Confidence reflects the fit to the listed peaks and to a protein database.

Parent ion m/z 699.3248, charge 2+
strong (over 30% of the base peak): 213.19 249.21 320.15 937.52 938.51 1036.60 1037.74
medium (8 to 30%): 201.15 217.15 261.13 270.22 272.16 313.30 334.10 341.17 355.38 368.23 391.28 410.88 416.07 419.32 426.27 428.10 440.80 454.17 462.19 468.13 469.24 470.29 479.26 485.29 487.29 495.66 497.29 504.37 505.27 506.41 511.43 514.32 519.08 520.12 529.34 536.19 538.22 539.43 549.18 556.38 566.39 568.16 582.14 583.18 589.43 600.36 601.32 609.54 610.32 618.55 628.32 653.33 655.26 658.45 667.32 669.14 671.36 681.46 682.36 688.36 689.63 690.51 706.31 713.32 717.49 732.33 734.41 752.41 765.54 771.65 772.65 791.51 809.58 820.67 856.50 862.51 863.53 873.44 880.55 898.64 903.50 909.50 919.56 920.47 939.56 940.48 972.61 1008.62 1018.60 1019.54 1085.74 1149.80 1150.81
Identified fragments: {"249.21": "y2", "589.43": "y6", "320.15": "b3", "419.32": "b4", "566.39": "b5", "752.41": "b7", "809.58": "b8", "880.55": "b9", "937.52": "b10", "1036.60": "b11", "1149.80": "b12", "734.41": "b7-H2O", "791.51": "b8-H2O", "862.51": "b9-H2O", "919.56": "b10-H2O", "1018.60": "b11-H2O", "391.28": "a4", "690.51": "parent-H2O++", "920.47": "b10-H2O iso1", "938.51": "b10 iso1", "1019.54": "b11-H2O iso1", "1037.74": "b11 iso1", "1150.81": "b12 iso1"}
Putative peptide: DGFVM[Oxidation]GEGAGVLVM
Chance of being right: 0.99
Alternative assignments: none
Modified residues: oxidation on M5
Observed mass: 1396.635 Da
Order taken from the database: D1-F3, G6-E7, V13-M14

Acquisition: The sample under study is from Arabidopsis thaliana. Recorded for this sample: genotype: DCS4 overexpression (Flag tag); treatment: immunoprecipitation bait DCS4 (Flag tag). Protein digestion was performed with trypsin. Peptides were fragmented with HCD and the spectra were recorded on Orbitrap Fusion. Fragment m/z values are accurate only to about 0.5.